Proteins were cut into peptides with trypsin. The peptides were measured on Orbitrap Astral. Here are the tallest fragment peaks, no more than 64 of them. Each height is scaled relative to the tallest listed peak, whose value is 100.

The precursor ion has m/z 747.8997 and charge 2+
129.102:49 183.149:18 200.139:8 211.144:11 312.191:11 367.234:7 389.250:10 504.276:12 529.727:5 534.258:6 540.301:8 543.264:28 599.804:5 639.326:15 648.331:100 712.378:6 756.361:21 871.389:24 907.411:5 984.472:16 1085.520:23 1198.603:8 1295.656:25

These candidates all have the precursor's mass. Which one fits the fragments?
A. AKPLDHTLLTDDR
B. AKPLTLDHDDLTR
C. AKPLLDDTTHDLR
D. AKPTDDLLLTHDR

B, that is, AKPLTLDHDDLTR. b and y ion matches: 8 for A, 13 for B, 8 for C and 6 for D.

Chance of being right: 99%
Peak assignments: 183.149 (internal-PL-CO), 200.139 (b2), 211.144 (internal-PL), 312.191 (internal-PLT), 389.250 (y3), 504.276 (y4), 534.258 (y9-H2O^2), 540.301 (internal-PLTLD), 543.264 (y9^2), 599.804 (y10^2), 639.326 (y11-H2O^2), 648.331 (y11^2), 712.378 (y12^2), 756.361 (y6), 871.389 (y7), 984.472 (y8), 1085.520 (y9), 1198.603 (y10), 1295.656 (y11)